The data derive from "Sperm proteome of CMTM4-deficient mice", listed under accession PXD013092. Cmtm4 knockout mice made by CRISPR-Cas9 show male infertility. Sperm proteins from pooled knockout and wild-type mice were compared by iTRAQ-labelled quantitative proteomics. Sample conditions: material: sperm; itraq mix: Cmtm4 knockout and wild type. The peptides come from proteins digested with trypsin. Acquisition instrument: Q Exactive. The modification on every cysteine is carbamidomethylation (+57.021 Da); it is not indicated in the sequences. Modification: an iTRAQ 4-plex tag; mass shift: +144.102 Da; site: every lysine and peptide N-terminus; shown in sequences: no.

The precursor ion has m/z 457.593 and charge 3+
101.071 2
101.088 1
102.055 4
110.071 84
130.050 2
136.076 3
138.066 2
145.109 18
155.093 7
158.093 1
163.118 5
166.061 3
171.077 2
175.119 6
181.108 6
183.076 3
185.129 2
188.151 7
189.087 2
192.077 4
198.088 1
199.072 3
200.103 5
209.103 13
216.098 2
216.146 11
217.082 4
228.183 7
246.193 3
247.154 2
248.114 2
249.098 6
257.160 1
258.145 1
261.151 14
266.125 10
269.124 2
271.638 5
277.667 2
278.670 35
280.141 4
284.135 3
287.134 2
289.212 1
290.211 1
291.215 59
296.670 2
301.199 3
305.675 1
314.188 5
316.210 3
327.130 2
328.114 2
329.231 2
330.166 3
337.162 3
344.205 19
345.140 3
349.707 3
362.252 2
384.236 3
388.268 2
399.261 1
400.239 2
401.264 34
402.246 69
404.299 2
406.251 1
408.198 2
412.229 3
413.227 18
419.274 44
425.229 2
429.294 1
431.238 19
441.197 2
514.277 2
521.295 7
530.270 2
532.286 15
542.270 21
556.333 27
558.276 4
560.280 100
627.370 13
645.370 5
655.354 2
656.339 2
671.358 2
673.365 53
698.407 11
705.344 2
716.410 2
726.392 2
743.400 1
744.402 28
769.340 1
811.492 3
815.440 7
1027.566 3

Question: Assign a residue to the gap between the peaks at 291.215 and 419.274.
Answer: The distance between the peaks is 128.059, which fits the residue mass of glutamine (Q), 128.059.

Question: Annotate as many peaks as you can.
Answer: imm. Q at 101.071, imm. E at 102.055, imm. H at 110.071, whole tag at 145.109, internal AH-CO at 181.108, internal LA at 185.129, a1 at 188.151, internal SE-CO at 189.087, internal QS-H2O at 198.088, internal SE-H2O at 199.072, internal AH at 209.103, internal QS at 216.098, b1 at 216.146, internal SE at 217.082, internal HQ at 266.125, y3²⁺ at 278.670, internal AAH at 280.141, y1 at 291.215, y4-NH3²⁺ at 305.675, y4²⁺ at 314.188, a2 at 316.210, internal QSE-H2O at 327.130, internal SEL at 330.166, internal AHQ at 337.162, b2 at 344.205, internal QSE at 345.140, y5²⁺ at 349.707, y2-H2O at 401.264, y2-NH3 at 402.246, y6²⁺ at 406.251, internal AAHQ at 408.198, b3-H2O at 413.227, y2 at 419.274, b3 at 431.238, a4 at 532.286, b4-H2O at 542.270, y3 at 556.333, b4 at 560.280, y4 at 627.370, a5 at 645.370, b5-H2O at 655.354, b5-NH3 at 656.339, b5 at 673.365, y5 at 698.407, a6 at 716.410, b6-H2O at 726.392, b6 at 744.402, y6 at 811.492, b7 at 815.440, y8 at 1027.566

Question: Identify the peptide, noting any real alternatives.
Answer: {"AQSELAAHQK": 0.99}

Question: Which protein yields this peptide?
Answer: Proteasome subunit alpha type-1 (Psma1, Q9R1P4), residues 52 to 61.

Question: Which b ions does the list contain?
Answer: b1, b2, b3, b4, b5, b6 and b7.